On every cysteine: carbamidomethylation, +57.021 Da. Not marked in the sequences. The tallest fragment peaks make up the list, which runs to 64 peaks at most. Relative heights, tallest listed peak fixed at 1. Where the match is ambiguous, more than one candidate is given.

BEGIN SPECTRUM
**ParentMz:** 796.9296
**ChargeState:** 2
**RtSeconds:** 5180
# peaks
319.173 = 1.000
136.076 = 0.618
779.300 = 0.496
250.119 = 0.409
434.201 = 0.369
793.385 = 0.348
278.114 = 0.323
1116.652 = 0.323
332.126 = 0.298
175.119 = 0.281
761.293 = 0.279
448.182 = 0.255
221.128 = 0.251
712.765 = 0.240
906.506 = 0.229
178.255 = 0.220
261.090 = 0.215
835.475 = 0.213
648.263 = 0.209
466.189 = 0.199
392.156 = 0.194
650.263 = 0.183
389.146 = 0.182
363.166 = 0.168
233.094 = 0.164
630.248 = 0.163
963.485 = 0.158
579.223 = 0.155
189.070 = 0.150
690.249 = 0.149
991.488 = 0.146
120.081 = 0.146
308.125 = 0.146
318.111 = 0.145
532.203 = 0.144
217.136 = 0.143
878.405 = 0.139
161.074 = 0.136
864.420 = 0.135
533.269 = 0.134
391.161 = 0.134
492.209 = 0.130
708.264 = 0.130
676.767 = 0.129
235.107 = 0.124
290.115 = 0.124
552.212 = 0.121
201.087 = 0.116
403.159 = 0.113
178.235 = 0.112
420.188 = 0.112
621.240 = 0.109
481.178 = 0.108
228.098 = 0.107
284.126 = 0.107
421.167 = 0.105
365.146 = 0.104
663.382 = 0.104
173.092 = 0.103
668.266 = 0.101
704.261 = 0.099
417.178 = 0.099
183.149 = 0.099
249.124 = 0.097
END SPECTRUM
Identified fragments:
663.382,y7+
835.475,y9+
906.506,y10+
1116.652,y12+
249.124,b2+
363.166,b4+
221.128,a2+
120.081,F immonium
Peptide candidates: {"TFGGNPLATAAGVAAFK": "favoured"}

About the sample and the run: Species of origin: Moorella thermoacetica ATCC 39073. Conditions of this sample: strain: ATCC 39073. The protease here was trypsin. The measurements used Orbitrap Fusion Lumos as the mass spectrometer and HCD for fragmentation.